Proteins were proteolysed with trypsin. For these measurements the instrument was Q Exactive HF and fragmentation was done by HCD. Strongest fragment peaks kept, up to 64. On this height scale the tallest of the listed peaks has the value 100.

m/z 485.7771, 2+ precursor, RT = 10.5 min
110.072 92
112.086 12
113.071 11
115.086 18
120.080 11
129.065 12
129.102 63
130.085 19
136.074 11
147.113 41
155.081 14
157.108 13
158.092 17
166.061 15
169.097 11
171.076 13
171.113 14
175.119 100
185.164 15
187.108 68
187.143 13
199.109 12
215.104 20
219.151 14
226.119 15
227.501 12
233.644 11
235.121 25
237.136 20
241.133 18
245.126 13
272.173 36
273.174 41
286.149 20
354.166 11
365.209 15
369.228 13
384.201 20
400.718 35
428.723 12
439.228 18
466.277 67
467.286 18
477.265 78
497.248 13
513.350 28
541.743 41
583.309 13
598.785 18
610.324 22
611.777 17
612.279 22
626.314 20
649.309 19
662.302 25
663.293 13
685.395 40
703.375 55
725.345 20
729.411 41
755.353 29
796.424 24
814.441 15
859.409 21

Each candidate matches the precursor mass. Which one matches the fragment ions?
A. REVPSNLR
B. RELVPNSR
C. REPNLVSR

Candidate C.

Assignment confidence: 0.99
Peak annotations: immonium R-NH3 = 112.086, y1-H2O = 157.108, y1-NH3 = 158.092, y1 = 175.119, y2-NH3 = 245.126, b2 = 286.149, precursor-NH3 2+ = 477.265, b4 = 497.248, b5 = 610.324, y6 = 685.395, b7 = 796.424, y7 = 814.441